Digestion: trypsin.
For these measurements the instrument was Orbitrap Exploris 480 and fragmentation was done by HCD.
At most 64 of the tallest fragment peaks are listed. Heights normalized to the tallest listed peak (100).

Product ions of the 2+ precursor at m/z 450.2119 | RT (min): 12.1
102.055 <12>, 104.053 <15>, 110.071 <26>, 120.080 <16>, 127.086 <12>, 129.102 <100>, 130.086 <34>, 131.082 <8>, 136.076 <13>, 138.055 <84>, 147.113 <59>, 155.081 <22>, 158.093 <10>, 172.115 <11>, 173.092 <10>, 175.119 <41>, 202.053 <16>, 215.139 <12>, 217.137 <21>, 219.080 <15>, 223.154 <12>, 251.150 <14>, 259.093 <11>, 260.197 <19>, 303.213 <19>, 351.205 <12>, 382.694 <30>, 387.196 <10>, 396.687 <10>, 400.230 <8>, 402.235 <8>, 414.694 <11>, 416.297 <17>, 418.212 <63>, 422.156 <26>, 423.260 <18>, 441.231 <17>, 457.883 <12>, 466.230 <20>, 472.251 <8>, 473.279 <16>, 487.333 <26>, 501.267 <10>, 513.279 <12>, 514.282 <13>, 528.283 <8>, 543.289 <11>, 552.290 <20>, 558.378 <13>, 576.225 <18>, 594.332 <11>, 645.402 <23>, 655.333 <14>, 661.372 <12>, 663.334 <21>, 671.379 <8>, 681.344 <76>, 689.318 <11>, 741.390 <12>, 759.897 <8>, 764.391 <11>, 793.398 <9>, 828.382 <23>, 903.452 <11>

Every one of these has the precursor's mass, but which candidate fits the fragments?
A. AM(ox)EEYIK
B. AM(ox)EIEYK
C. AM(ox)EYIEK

Option A. The b and y ions that match come to 7 for A, 5 for B and 5 for C.

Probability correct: 0.99
Fragment assignments: y1+ +K 147.113, y2+ +I 260.197, y3+ +Y 423.260, y5+ +EE 681.344, y6+ +M(ox) 828.382, y6++ 414.694, b2+ +AM(ox) 219.080, y1-H2O+ 129.102, y1-NH3+ 130.086, y5-H2O+ 663.334, y6-CH4SO++ 382.694, b2-CH4SO+ 155.081, b6-CH4SO+ 689.318, prec-CH4SO++ 418.212, int. EEY 422.156, imm E 102.055, imm M 104.053, imm Y 136.076